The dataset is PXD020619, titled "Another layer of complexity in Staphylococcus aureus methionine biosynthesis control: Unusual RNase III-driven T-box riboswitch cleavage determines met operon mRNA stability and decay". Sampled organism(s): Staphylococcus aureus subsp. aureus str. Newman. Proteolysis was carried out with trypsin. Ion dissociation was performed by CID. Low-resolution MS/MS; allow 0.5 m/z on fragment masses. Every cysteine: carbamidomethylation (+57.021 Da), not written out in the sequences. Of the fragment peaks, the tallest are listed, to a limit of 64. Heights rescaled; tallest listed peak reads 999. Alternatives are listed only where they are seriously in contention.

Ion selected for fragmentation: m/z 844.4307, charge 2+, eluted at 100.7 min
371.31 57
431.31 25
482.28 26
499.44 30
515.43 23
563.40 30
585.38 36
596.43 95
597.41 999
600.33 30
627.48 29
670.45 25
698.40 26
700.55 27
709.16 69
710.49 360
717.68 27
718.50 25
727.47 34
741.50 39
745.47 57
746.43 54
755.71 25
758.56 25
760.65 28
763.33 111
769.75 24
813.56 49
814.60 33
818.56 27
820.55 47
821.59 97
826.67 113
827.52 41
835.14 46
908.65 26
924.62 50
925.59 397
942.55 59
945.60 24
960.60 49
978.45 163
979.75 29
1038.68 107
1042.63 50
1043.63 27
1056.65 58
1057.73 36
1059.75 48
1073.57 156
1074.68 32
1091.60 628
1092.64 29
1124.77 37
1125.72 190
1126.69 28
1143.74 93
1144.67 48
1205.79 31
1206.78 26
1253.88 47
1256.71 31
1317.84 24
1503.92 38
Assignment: GDVYQSLSQLPESVR[+10.0083] [0.99]
PTMs: a heavy SILAC label on R15; Elemental formula: C66[13C]6H116N16[15N]4O26; Precursor error: +1.0 ppm; Intensity explained: 69%; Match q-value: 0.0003; Taxon: Staphylococcus aureus; Stretches of unproven order: G1-D2, V3-Y4, S8-Q9, P11-E12, S13-V14
Peaks accounted for:
371.31 57 y3
431.31 25 ?
482.28 26 y4-H2O
499.44 30 ?
515.43 23 ?
563.40 30 ?
585.38 36 ?
596.43 95 ?
597.41 999 y5
600.33 30 ?
627.48 29 y11(2+)
670.45 25 ?
698.40 26 ?
700.55 27 ?
709.16 69 ?
710.49 360 y6
717.68 27 ?
718.50 25 ?
727.47 34 ?
741.50 39 ?
745.47 57 b7-H2O
746.43 54 ?
755.71 25 ?
758.56 25 y13(2+)
760.65 28 ?
763.33 111 b7
769.75 24 ?
813.56 49 ?
814.60 33 ?
818.56 27 ?
820.55 47 y7-H2O
821.59 97 y7-NH3
826.67 113 ?
827.52 41 ?
835.14 46 ?
908.65 26 ?
924.62 50 ?
925.59 397 y8
942.55 59 ?
945.60 24 ?
960.60 49 b9-H2O
978.45 163 b9
979.75 29 ?
1038.68 107 y9
1042.63 50 ?
1043.63 27 ?
1056.65 58 ?
1057.73 36 ?
1059.75 48 ?
1073.57 156 b10-H2O
1074.68 32 ?
1091.60 628 b10
1092.64 29 b10 isotope
1124.77 37 ?
1125.72 190 y10
1126.69 28 y10 isotope
1143.74 93 ?
1144.67 48 ?
1205.79 31 ?
1206.78 26 ?
1253.88 47 y11
1256.71 31 ?
1317.84 24 b12
1503.92 38 b14